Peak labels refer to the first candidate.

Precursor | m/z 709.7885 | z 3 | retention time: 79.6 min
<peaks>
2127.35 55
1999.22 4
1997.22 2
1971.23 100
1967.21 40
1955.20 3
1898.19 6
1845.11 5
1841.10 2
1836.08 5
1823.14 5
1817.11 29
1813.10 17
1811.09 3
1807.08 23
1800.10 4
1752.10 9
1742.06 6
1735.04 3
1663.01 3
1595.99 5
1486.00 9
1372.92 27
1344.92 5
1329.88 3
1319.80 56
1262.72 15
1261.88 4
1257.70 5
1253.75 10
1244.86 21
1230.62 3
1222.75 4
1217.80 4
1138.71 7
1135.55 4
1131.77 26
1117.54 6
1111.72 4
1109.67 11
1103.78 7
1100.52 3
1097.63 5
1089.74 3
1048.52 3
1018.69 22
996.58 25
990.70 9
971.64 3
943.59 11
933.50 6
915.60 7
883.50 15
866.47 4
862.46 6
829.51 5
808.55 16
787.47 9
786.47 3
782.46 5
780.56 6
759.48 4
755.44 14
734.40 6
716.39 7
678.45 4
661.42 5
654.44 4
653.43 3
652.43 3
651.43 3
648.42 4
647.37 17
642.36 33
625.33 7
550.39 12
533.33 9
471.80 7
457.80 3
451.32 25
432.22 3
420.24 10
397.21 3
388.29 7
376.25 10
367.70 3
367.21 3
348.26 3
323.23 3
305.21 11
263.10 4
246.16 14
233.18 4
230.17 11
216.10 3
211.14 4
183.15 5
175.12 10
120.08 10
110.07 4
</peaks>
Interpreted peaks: y1 175.12, y2 246.16, y4 432.22, y6 642.36, y7 755.44, y8 883.50, y9 996.58, y10 1109.67, y11 1222.75, y12 1319.80, y13 1752.10, b1 376.25, b2 808.55, b4 1018.69, b5 1131.77, b6 1244.86, b7 1372.92, b8 1486.00, y6-NH3 625.33, y8-NH3 866.47, b7-NH3++ 678.45, a1 348.26, a2 780.56, a4 990.70, a5 1103.78, a7 1344.92, precursor 2127.35, internal-PIGE 397.21, cleaved tag 305.21
Peptide: (+304.21)-AK(+304.21)PLILQLPIGEAR
Confidence: confident
Elemental formula: C86[13C]14H173N21[15N]4O24 | Monoisotopic mass: 2126.3436 Da | Cleavages seen: 11 of 13 | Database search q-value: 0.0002 | From protein: Ribosome-releasing factor 2, mitochondrial (Gfm2, Q5BJP6) | Species: Rattus norvegicus | Measured neutral mass: 2126.344 Da | Order not fixed by the main ion series: P9-I10, G11-E12

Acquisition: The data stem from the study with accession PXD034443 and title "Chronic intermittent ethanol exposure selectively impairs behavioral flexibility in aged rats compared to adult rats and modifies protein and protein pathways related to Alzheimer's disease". Species: Rattus norvegicus. Conditions of this sample: material: hippocampus; time: young adult (8 weeks old at start); tmt mix: ethanol gavage and water gavage rats; fraction: 23. Proteolytic enzyme: trypsin. Instrument for these spectra: Q Exactive HF.